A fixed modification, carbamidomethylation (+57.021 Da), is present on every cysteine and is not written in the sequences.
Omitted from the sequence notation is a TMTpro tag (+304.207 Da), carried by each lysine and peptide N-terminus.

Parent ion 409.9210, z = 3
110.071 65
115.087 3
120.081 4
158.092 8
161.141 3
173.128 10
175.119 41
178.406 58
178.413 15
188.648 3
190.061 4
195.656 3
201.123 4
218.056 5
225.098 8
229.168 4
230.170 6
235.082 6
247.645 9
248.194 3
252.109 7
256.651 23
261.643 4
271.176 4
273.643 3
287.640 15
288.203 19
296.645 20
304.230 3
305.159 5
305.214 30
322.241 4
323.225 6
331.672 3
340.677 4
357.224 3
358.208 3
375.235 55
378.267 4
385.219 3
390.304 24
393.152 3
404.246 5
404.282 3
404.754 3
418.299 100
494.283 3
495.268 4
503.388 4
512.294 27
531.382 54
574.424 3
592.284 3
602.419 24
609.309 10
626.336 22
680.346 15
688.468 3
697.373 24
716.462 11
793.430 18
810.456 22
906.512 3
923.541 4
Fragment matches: H immonium = 110.071 | y1-NH3 = 158.092 | internal SL-CO = 173.128 | y1 = 175.119 | internal SL = 201.123 | internal HS = 225.098 | y4-H2O(2+) = 247.645 | internal NH = 252.109 | y4(2+) = 256.651 | y2-NH3 = 271.176 | y2 = 288.203 | y5-NH3(2+) = 305.159 | tag ion = 305.214 | y6-NH3(2+) = 340.677 | y3-H2O = 357.224 | y3-NH3 = 358.208 | y3 = 375.235 | a1 = 390.304 | parent-NH3(3+) = 404.246 | b1 = 418.299 | y4-H2O = 494.283 | y4-NH3 = 495.268 | a2 = 503.388 | y4 = 512.294 | b2 = 531.382 | a3 = 574.424 | b3 = 602.419 | y5-NH3 = 609.309 | y5 = 626.336 | y6-NH3 = 680.346 | a4 = 688.468 | y6 = 697.373 | b4 = 716.462 | y7-NH3 = 793.430 | y7 = 810.456
Possible sequences:
1. LLANHSLR	firm, 99%
Mods: only the fixed ones
Chemical formula: C48[13C]7H95N15[15N]2O14
Calculated mass: 1226.7420 Da
Mass error: -0.7 ppm
Share of listed intensity explained: 77%
Cleavages seen: 7 of 7
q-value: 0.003
Protein: Ribonuclease inhibitor (RNH1, P13489)
Location: 394-401
Observed mass: 1226.741 Da
Order not fixed by the main ion series: none

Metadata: Origin (species): Homo sapiens. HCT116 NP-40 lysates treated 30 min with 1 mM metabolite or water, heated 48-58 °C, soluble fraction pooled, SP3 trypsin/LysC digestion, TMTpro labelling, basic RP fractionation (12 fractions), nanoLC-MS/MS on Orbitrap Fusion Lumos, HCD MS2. The sample: strain: HCT116; material: cell lysate; extract: soluble fraction after 48-58 °C heat gradient; multiplexed treatments: water control, O-acetyl-ADP-ribose, ADP-ribose, nicotinamide, NAD, AMP (1 mM each). The digestion used trypsin. MS2 spectra: HCD, acquired on Orbitrap Fusion Lumos.